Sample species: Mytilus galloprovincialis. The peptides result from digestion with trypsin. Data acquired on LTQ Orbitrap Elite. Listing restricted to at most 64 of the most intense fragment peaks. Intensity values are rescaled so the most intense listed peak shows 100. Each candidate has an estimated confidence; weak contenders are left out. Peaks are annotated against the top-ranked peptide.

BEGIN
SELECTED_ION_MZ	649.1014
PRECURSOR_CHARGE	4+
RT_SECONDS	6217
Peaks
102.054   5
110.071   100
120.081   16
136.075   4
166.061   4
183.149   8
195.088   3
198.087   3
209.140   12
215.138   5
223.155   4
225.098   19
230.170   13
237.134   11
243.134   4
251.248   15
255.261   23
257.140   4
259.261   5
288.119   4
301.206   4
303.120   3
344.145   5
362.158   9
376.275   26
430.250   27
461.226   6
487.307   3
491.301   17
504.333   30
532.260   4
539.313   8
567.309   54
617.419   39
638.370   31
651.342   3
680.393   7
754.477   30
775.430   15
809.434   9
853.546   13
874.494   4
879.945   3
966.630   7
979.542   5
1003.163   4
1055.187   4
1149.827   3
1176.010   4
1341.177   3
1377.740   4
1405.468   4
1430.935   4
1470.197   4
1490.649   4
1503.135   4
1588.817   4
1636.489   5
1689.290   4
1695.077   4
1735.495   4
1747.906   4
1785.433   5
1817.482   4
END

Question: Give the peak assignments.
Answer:
* 376.275 = y1+ +K(tmt)
* 504.333 = y2+ +Q
* 617.419 = y3+ +L
* 754.477 = y4+ +H
* 853.546 = y5+ +V
* 966.630 = y6+ +I
* 301.206 = b1+ +(tmt)-A
* 430.250 = b2+ +E
* 567.309 = b3+ +H
* 680.393 = b4+ +L
* 809.434 = b5+ +E
* 979.542 = b7+ +LG
* 487.307 = y2-NH3+
* 539.313 = a3+
* 209.140 = int(VH-CO)
* 215.138 = int(LE-CO)
* 237.134 = int(VH)
* 243.134 = int(LE)
* 102.054 = E immonium
* 110.071 = H immonium
* 230.170 = cleaved tag

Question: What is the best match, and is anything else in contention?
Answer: (tmt)-AEHLELGC(cam)ASNSEIVHLQK(tmt) (high, 99%)

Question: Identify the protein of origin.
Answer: C1q domain-containing protein (MGAL_10B028338, A0A8B6BQU4), residues 186 to 204 (shared; other genes: 4).

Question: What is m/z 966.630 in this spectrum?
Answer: The peak at m/z 966.630 is the ion y6+, which here means the last 6 residues (IVHLQK), charge 1+.